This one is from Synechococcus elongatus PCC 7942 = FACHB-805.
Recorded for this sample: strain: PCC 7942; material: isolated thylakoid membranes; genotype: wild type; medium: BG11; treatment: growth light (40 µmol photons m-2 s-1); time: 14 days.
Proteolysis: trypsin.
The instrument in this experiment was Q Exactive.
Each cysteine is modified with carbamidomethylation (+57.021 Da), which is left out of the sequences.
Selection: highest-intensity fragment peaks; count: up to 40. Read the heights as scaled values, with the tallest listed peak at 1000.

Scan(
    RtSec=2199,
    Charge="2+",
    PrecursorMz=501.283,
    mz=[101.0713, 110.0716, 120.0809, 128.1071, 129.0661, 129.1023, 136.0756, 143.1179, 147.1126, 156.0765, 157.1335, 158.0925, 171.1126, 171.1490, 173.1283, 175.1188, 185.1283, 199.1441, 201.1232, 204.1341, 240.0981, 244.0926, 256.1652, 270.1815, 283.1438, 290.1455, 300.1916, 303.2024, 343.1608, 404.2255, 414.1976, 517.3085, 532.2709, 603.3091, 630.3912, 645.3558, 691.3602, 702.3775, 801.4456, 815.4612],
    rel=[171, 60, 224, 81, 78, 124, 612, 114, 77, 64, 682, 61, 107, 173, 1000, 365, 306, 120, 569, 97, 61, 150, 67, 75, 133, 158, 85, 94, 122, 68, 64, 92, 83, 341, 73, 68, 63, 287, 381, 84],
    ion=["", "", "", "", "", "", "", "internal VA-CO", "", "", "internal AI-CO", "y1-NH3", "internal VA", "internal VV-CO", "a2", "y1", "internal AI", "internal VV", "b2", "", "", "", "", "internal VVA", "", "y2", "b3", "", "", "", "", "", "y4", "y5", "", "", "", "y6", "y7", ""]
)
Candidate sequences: {"TVVVAIEDR": "99%"}
Mods: none; Molecular formula: C43H76N12O15; Theoretical neutral mass: 1000.5553 Da; Bonds covered: 6 of 8; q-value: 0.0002; Source protein: Small ribosomal subunit protein uS17 (rpsQ, Q31L16); Protein positions: 18-26; Order not shown by the fragments: T1-V2, I6-E7